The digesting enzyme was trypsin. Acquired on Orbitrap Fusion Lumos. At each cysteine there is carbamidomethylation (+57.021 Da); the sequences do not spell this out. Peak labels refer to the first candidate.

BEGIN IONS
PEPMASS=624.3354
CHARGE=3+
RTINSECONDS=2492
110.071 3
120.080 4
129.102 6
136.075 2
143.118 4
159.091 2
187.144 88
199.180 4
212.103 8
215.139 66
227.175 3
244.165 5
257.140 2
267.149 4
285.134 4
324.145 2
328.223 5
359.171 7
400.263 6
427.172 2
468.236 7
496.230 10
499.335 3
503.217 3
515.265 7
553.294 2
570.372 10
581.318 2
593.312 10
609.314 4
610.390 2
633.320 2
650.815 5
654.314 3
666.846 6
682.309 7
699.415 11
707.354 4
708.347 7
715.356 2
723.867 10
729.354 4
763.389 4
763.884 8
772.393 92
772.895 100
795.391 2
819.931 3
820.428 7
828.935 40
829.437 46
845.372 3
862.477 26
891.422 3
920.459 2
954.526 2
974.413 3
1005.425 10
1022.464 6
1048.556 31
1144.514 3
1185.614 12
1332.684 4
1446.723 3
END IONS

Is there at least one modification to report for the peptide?
No, none.

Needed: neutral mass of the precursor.
1869.984 Da, calculated as (m/z − 1.00728) × 3.

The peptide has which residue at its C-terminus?
That is lysine (K).

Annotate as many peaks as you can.
110.071 (imm(H)), 120.080 (imm(F)), 129.102 (y(1)-H2O), 136.075 (imm(Y)), 159.091 (imm(W)), 187.144 (a(2)), 199.180 (internal-LL-CO), 212.103 (internal-PN), 215.139 (b(2)), 227.175 (internal-LL), 244.165 (y(2)), 257.140 (internal-FH-CO), 285.134 (internal-FH), 324.145 (internal-HW), 328.223 (b(3)), 359.171 (internal-PNF), 400.263 (y(3)), 496.230 (internal-PNFH), 499.335 (y(4)), 515.265 (y(12)+++), 570.372 (y(5)), 593.312 (y(9)++), 666.846 (y(10)++), 682.309 (internal-PNFHW), 699.415 (y(6)), 715.356 (y(11)-NH3++), 723.867 (y(11)++), 763.389 (y(12)-H2O++), 763.884 (y(12)-NH3++), 772.393 (y(12)++), 772.895 (y(12)++ isotope), 819.931 (y(13)-H2O++), 820.428 (y(13)-NH3++), 828.935 (y(13)++), 829.437 (y(13)++ isotope), 845.372 (internal-PNFHWY), 862.477 (y(7)), 1048.556 (y(8)), 1185.614 (y(9)), 1332.684 (y(10)), 1446.723 (y(11))

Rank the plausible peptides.
TLLPNFHWYEAVRPK
P(correct): 99%
Runners-up: nothing close